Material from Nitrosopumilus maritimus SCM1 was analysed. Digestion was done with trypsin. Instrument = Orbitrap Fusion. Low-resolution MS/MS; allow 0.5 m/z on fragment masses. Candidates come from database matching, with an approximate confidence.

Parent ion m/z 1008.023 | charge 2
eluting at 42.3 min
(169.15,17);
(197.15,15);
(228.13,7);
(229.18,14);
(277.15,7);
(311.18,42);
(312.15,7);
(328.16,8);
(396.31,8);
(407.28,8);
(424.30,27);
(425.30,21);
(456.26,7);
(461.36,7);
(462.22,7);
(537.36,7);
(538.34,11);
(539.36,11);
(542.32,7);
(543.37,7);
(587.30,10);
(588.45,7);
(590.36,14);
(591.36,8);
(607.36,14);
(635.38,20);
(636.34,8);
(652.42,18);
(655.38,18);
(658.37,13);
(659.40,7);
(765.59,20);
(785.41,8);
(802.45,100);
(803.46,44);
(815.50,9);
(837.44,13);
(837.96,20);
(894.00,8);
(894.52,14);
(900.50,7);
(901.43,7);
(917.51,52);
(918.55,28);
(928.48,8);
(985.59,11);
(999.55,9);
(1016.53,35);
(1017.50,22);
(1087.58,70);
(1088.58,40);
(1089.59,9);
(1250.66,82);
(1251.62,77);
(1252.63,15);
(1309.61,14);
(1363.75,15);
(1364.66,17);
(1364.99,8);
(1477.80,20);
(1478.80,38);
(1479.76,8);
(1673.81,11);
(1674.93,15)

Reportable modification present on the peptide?
No, there is none to report.

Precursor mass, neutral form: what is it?
Taking the proton mass 1.00728 off the m/z and then multiplying by 2 gives 2014.031 Da.

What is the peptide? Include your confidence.
IDLPVNLYAVDPDENSLK
Estimated confidence: confident, 99%

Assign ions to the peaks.
y(7) at 802.45, y(11) at 1250.66, y(11) iso1 at 1251.62, y(10) at 1087.58, y(8) at 917.51, y(7) iso1 at 803.46, y(10) iso1 at 1088.58, y(9) at 1016.53, y(8) iso1 at 918.55, y(9) iso1 at 1017.50, b(7) at 765.59, b(6)-NH3 at 635.38, y(13) at 1477.80, b(6) at 652.42, y(12) at 1363.75, b(2) at 229.18, y(5) at 590.36, y(15) 2+ at 837.44, b(5) at 538.34, y(15) at 1673.81, y(7)-NH3 at 785.41, b(8) at 928.48, b(6)-NH3 iso1 at 636.34, y(16) 2+ at 894.00, y(4) at 461.36

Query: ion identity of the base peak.
The peak at m/z 802.45 comes from y(7), that is, the last 7 residues (PDENSLK), charge 1+.

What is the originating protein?
Oxidoreductase domain protein (Nmar_0170, A9A1U5), residues 25 to 42.

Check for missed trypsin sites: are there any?
Zero missed sites.

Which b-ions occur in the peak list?
b2, b5, b6, b7 and b8.